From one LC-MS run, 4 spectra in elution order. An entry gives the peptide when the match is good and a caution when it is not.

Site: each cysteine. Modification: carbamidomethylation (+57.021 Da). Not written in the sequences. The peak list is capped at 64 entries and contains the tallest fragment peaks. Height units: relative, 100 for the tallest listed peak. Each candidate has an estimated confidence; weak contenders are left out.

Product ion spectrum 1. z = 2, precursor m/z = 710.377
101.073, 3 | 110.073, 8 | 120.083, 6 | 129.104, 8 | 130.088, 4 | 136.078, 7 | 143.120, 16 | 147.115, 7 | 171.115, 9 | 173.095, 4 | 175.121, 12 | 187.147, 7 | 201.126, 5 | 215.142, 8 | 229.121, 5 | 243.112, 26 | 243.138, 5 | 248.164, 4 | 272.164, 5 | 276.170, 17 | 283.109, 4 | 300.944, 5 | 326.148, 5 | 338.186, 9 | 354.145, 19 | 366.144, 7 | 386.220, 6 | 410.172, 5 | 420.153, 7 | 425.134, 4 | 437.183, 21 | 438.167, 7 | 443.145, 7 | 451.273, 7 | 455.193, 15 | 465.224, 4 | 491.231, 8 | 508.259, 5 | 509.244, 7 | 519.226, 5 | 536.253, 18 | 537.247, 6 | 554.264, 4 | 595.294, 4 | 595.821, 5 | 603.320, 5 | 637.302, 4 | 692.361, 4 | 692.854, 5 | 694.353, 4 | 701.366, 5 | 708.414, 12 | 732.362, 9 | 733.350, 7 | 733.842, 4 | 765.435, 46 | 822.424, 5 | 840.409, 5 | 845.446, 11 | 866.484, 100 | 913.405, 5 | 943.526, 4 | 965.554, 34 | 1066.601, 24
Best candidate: AD[Dehydrated]GQTVTGGSILYR (confidence 0.85)
Intensity explained: 55%; Cleavages seen: 8 of 13
Matched peaks:
101.073	immonium Q
136.078	immonium Y
175.121	y1
201.126	TV internal
283.109	D[Dehydrated]GQ internal
326.148	a4
338.186	y2
354.145	b4
437.183	b5-18
438.167	b5-17
451.273	y3
455.193	b5
536.253	b6-18
554.264	b6
637.302	b7-18
701.366	precursor-18^2
708.414	y6
765.435	y7
866.484	y8
965.554	y9
1066.601	y10

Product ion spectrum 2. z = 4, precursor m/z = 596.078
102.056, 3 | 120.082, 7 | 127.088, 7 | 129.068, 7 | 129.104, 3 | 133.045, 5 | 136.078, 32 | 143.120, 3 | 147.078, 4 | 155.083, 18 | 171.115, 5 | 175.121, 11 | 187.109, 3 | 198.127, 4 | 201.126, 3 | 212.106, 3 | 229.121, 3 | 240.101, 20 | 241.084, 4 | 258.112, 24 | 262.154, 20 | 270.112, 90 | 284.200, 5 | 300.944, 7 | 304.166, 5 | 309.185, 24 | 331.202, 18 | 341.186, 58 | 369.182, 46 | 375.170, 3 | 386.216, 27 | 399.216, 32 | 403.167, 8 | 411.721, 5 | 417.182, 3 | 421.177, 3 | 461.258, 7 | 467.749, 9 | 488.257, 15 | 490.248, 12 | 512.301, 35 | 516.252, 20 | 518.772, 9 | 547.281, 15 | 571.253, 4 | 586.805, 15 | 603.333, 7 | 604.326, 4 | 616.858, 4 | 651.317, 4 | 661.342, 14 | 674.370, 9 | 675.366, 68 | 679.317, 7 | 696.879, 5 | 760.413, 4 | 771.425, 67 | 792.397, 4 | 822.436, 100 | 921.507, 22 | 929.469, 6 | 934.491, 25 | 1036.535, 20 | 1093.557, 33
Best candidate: VAIVEKEHIGGVCLNVGCIPSK at M+2 (confidence 0.90)
Intensity explained: 9%; Cleavages seen: 9 of 21
Matched peaks:
102.056	immonium E
129.104	y1-18
133.045	immonium C(cam)
143.120	a2
171.115	b2
284.200	b3
331.202	y3
604.326	y5
616.858	b12^2
661.342	y6
696.879	b13^2
760.413	y7
934.491	y17^2

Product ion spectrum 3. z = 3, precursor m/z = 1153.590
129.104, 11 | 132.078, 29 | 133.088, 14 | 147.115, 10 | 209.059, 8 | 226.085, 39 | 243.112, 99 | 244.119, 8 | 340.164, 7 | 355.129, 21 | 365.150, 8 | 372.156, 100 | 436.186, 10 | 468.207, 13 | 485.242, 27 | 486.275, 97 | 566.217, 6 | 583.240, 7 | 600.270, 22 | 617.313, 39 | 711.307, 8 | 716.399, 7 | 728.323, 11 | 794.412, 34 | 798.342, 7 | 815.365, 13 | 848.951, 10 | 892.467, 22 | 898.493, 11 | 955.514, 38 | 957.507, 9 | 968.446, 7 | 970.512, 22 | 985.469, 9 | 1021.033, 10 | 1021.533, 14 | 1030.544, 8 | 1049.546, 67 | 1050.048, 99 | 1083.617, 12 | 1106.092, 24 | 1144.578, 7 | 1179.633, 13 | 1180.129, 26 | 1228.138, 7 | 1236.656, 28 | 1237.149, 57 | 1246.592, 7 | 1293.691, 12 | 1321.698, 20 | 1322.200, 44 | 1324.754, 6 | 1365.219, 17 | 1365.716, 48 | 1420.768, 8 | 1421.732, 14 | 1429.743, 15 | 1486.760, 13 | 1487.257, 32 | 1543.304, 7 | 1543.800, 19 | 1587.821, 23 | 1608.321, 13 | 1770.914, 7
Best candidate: NQELDQSGINFIGTGVSGGEEGALKGPAIMPGGQK at M+2 (confidence 0.55); alternatively NQELDQSGIN[Deamidated]FIGTGVSGGEEGALKGPAIMPGGQK at M+1 (confidence 0.45)
A deamidated peptide is hard to tell from a heavier isotope of the unmodified one.
Matched peaks for the leading candidate:
129.104	y1-18
147.115	y1
226.085	b2-17
243.112	b2
340.164	PGGQ internal
355.129	b3-17
372.156	b3
485.242	b4
486.275	y5
583.240	b5-17
600.270	b5
617.313	y6
711.307	b6-17
728.323	b6
798.342	b7-17
815.365	b7
848.951	y18^2
892.467	y19^2
898.493	y9
955.514	y10
968.446	b9-17
970.512	y21^2
985.469	b9
1021.033	y22^2
1021.533	y22^2 isotope
1049.546	y23^2
1050.048	y23^2 isotope
1083.617	y11
1106.092	y24^2
1179.633	y25^2
1180.129	y25^2 isotope
1228.138	y26-17^2
1236.656	y26^2
1237.149	y26^2 isotope
1246.592	b11
1321.698	y28^2
1322.200	y28^2 isotope
1324.754	y14
1365.219	y29^2
1365.716	y29^2 isotope
1486.760	y31^2
1487.257	y31^2 isotope
1543.304	y32^2
1543.800	y32^2 isotope

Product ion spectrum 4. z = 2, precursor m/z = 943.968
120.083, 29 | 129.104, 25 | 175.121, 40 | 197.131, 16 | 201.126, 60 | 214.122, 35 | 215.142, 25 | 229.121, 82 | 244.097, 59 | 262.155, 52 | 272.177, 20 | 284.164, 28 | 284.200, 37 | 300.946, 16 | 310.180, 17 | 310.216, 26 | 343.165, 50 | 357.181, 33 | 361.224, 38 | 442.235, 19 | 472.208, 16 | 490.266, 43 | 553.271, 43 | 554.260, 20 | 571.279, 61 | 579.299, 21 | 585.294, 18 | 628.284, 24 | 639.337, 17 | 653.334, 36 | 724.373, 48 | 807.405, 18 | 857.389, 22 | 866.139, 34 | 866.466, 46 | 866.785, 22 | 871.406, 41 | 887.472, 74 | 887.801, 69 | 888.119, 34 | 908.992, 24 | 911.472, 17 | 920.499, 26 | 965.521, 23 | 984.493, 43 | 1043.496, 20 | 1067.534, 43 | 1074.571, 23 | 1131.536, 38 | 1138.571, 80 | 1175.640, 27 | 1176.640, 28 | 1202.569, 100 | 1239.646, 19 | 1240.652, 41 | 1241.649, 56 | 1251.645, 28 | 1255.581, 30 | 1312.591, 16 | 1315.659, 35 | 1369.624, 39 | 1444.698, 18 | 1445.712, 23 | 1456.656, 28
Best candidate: GIIFSGGPN[Deamidated]SVYDEGAFR (confidence 0.90)
Intensity explained: 14%; Cleavages seen: 9 of 17
Matched peaks:
120.083	immonium F
175.121	y1
284.200	b3
579.299	y5
628.284	y11^2
857.389	y7
1043.496	y9
1255.581	y11
1312.591	y12
1369.624	y13
1456.656	y14

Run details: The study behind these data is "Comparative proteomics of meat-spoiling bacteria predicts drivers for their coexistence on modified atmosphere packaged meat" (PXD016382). Sample conditions: material: bacterial cells; medium: meat simulation medium; time: exponential growth phase. Proteolytic enzyme: trypsin. Peptides were fragmented with HCD and the spectra were recorded on Q Exactive HF-X.